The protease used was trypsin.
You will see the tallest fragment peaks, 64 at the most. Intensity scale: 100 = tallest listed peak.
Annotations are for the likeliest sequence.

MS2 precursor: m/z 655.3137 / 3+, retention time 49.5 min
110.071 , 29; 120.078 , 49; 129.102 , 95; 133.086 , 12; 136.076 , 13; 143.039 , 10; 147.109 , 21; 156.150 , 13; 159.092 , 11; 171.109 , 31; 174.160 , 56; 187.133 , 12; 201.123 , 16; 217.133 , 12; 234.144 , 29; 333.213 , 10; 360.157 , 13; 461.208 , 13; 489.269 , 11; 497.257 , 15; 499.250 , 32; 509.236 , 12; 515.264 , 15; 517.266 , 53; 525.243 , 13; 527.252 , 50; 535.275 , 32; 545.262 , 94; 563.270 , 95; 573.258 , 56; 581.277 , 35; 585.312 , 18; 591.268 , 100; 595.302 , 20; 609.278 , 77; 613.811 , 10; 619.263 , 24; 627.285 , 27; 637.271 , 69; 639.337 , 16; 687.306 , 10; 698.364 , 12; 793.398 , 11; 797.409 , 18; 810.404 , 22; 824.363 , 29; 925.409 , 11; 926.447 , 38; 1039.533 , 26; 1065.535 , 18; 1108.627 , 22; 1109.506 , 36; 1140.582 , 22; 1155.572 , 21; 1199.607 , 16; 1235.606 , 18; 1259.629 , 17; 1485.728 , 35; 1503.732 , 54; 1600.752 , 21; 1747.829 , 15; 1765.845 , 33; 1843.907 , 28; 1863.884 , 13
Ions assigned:
234.144,y2 +SK
333.213,y3 +V
797.409,y7
926.447,y8 +E
1039.533,y9 +I
1140.582,y10 +T
1503.732,y13 +PEH
1765.845,y15 +FD
461.208,b4
687.306,b6 +PE
824.363,b7 +H
925.409,b8 +T
129.102,y1-H2O
1259.629,y11-H2O
1485.728,y13-H2O
1600.752,y14-H2O
1747.829,y15-H2O
360.157,internal-PFD
110.071,imm. H
120.078,imm. F
Best candidate: TPFDPEHTIESTFQ[+0.9840]VSK
Confidence: probable
Not ruled out: nothing close
Chemical formula: C88H130N20O31
Calculated mass: 1962.9211 Da
Error: -0.9 ppm
Matched intensity: 30%
Cleavages seen: 9 of 16
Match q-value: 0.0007
Order not fixed by the main ion series: T1-P2, F3-D4, P5-E6, S11-Q14, S16-K17